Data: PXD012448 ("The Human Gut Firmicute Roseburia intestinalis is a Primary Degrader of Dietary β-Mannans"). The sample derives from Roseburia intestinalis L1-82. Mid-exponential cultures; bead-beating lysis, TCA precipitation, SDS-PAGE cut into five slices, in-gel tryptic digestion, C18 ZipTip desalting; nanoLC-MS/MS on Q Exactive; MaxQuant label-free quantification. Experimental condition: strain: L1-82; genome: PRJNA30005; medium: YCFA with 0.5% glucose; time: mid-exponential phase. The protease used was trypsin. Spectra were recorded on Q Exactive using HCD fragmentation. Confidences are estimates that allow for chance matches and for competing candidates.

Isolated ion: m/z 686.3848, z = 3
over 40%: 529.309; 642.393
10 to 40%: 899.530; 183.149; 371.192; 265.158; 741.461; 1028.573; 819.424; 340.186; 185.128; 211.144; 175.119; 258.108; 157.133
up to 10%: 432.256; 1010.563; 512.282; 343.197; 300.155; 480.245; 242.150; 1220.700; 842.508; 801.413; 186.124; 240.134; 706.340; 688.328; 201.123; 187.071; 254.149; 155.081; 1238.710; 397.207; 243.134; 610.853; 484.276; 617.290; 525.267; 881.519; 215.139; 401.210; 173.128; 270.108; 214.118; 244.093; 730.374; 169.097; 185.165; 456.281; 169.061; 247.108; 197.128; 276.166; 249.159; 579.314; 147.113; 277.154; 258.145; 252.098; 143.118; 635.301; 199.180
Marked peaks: y1 = 175.119, y2 = 276.166, y4 = 432.256, y5 = 529.309, y5^2+ = 265.158, y6 = 642.393, y7 = 741.461, y8 = 842.508, y9 = 899.530, y10 = 1028.573, y12 = 1238.710, b2 = 185.128, b3 = 242.150, b4 = 371.192, b5 = 484.276, b8 = 819.424, y5-17 = 512.282, y9-18 = 881.519, y10-18 = 1010.563, y12-18 = 1220.700, y12-18^2+ = 610.853, b7-18 = 730.374, b8-18 = 801.413, a2 = 157.133, a4 = 343.197, a5 = 456.281, PG internal = 155.081, GE-18 internal = 169.061, AP internal = 169.097, TV-28 internal = 173.128, PI-28 internal = 183.149, GE internal = 187.071, TV internal = 201.123, PI internal = 211.144, EI-28 internal = 215.139, GTV-18 internal = 240.134, EI internal = 243.134, IY-28 internal = 249.159, PGV internal = 254.149, AGE internal = 258.108, GTV internal = 258.145, IY internal = 277.154, GEI internal = 300.155, PIE internal = 340.186, PIEG internal = 397.207
Proposed sequence: IAGEIYTAPIEGTVLPGVTR
Match confidence: very high, 99%
Modifications: none; Theoretical neutral mass: 2056.1205 Da; Precursor error: +5.9 ppm; Bonds covered: 14 of 19; Observed mass: 2056.133 Da